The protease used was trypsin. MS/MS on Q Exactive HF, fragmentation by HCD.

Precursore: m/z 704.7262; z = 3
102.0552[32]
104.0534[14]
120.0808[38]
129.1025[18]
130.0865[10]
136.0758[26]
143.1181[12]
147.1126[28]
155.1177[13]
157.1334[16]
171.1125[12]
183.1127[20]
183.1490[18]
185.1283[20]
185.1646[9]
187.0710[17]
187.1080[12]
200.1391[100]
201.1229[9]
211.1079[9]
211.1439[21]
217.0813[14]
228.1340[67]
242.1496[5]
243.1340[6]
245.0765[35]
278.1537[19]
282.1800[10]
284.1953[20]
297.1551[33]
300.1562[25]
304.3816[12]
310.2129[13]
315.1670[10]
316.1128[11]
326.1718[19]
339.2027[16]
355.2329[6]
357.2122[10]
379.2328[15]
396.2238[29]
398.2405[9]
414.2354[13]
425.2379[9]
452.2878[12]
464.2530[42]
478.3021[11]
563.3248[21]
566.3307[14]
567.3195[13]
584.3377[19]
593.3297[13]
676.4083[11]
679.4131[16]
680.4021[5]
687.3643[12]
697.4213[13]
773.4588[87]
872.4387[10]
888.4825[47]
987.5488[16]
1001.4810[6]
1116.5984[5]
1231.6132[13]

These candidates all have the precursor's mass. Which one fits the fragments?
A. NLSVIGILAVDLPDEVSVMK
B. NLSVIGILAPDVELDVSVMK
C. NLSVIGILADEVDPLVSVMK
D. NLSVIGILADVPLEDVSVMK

C; NLSVIGILADEVDPLVSVMK.

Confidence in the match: 99%
Annotation:
y1 +K: 147.1126
y2 +M: 278.1537
y4 +SV: 464.2530
y5 +V: 563.3248
y6 +L: 676.4083
y7 +P: 773.4588
y8 +D: 888.4825
y9 +V: 987.5488
y10 +E: 1116.5984
y11 +D: 1231.6132
b2 +NL: 228.1340
b3 +S: 315.1670
b4 +V: 414.2354
b6 +IG: 584.3377
b7 +I: 697.4213
y1-H2O: 129.1025
y1-NH3: 130.0865
b2-NH3: 211.1079
b3-H2O: 297.1551
b4-H2O: 396.2238
b6-H2O: 566.3307
b6-NH3: 567.3195
b7-H2O: 679.4131
b7-NH3: 680.4021
a2: 200.1391
internal IG-CO: 143.1181
internal LA-CO: 157.1334
internal IG: 171.1125
internal LS-H2O: 183.1127
internal PL-CO: 183.1490
internal LA: 185.1283
internal AD: 187.0710
internal SV: 187.1080
internal LS: 201.1229
internal PL: 211.1439
internal DE-CO: 217.0813
internal DE: 245.0765
internal IGI: 284.1953
internal LAD: 300.1562
internal PLV: 310.2129
internal ADE: 316.1128
internal DPL: 326.1718
internal GILA: 355.2329
internal SVIG: 357.2122
internal VDPL: 425.2379
imm. E: 102.0552
imm. M: 104.0534